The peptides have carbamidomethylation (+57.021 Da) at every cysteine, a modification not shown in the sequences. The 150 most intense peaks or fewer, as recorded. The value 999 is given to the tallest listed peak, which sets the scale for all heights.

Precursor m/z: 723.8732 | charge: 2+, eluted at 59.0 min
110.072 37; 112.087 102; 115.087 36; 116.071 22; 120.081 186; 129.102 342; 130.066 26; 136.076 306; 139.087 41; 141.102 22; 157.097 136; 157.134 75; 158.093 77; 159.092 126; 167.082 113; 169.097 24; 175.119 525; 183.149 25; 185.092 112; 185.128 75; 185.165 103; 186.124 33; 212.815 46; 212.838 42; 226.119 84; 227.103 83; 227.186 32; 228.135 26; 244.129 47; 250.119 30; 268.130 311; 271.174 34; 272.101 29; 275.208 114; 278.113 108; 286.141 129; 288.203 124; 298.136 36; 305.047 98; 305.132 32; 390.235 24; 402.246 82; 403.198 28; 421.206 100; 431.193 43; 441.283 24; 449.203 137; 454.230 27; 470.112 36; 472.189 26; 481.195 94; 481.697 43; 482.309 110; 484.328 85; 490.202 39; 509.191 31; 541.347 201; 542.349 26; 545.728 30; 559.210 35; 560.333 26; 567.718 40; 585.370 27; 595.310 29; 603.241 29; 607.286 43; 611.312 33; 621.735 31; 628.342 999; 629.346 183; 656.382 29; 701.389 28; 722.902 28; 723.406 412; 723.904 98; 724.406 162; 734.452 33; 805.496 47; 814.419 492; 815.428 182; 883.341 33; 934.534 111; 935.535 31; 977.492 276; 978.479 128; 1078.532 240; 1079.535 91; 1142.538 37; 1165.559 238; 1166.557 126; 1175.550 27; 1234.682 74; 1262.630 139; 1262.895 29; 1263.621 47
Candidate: IAPSTYWPEVQR
ID confidence: 99%
Mods: none
Chemical formula: C67H99N17O19
Calculated mass: 1445.7303 Da
Precursor error: +1.1 ppm
Backbone bonds with an ion: 8 of 11
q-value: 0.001
Source protein: Putrescine aminotransferase (SAMN04488557_1909, A0A1I7NF51)
Residues: 238-249
Observed mass: 1445.732 Da
Identified fragments:
628.342 y5+
175.119 y1+
814.419 y6+
268.130 PST-H2O internal
136.076 immonium Y
977.492 y7+
1078.532 y8+
1165.559 y9+
629.346 y5+ iso1
815.428 y6+ iso1
1262.630 y10+
449.203 PSTY internal
157.097 PS-CO internal
286.141 PST internal
159.092 immonium W
1166.557 y9+ iso1
167.082 PS-H2O internal
185.092 PS internal
112.087 immonium R-NH3
1079.535 y8+ iso1
227.103 PE internal
402.246 y3+
158.093 y1-NH3+
157.134 a2+
185.128 b2+
611.312 y5-NH3+
454.230 PEVQ internal
228.135 VQ internal
169.097 AP internal
141.102 AP-CO internal
Apparently also in the isolation window: IVDGKEAVTFLVR (2+, m/z 723.92): y6+ 734.452, y7+ 805.496, y8+ 934.534, y11+ 1234.682

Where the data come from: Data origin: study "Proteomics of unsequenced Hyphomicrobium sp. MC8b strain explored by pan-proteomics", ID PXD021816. The material is from Hyphomicrobium sp. MC8b. Cell pellets lysed in LDS buffer with bead beating; short SDS-PAGE, single gel band in-gel trypsin digestion; nanoLC C18 90-min gradient on Q Exactive HF, Top20 data-dependent HCD, label-free quantification. Sample details: strain: MC8b; material: cells; medium: mineral minimal medium; time: exponential phase; genome: PRJEB40967. Enzyme used for proteolysis: trypsin. The instrument was Q Exactive HF.